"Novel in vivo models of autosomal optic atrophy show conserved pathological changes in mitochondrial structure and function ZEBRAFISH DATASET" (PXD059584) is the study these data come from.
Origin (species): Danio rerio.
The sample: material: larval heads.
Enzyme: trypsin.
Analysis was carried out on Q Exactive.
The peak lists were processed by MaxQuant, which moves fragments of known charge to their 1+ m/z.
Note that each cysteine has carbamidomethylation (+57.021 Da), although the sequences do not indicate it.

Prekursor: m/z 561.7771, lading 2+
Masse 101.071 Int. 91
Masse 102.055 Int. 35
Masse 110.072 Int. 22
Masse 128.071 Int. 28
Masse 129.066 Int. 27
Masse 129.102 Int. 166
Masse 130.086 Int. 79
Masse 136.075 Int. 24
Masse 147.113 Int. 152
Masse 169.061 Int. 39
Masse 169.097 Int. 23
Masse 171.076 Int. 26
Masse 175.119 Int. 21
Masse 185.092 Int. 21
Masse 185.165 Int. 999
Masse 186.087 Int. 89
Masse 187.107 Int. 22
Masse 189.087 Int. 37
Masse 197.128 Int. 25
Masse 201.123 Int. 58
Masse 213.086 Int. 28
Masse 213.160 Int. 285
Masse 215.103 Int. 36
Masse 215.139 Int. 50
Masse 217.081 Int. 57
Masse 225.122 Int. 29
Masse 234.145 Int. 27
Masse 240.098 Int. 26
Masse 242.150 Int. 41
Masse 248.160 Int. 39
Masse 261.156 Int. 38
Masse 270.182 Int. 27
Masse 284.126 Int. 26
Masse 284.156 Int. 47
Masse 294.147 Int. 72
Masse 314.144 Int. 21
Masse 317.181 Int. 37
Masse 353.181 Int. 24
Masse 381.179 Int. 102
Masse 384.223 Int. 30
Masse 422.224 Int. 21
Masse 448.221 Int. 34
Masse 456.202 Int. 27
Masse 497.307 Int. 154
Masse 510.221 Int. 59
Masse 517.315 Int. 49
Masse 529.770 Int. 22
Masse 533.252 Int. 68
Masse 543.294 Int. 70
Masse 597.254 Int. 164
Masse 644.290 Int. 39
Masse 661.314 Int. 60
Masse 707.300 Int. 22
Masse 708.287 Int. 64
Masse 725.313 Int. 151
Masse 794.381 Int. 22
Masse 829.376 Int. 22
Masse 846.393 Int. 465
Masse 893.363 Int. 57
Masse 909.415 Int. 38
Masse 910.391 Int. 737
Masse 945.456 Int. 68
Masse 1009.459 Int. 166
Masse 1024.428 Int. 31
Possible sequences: {"IVGQQSESM[Oxidation]K": "almost certain, 99%"}
Mods: oxidation on M9; Formula: C45H79N13O18S; Matched intensity: 77%; Bond coverage: 9 of 9; From protein: Uncharacterized protein tnxba isoform X1 (tnxba, A0AC58HJB9); Position in protein: 1517-1526; Precursor neutral mass: 1121.540 Da
Fragment assignments: y1 (147.11), y2 (294.15), y3 (381.18), y4 (510.22), y5 (597.25), y6 (725.31), y8 (910.39), y9 (1009.46), b2 (213.16), b3 (270.18), y1-H2O (129.10), y1-NH3 (130.09), y3-CH4SO (317.18), y5-CH4SO (533.25), y6-CH4SO (661.31), y6-H2O (707.30), y6-NH3 (708.29), y8-CH4SO (846.39), y8-NH3 (893.36), y9-CH4SO (945.46), a2 (185.17), int(GQ) (186.09), int(SE-CO) (189.09), int(SE) (217.08), int(GQQ) (314.14), imm Q (101.07), imm E (102.06)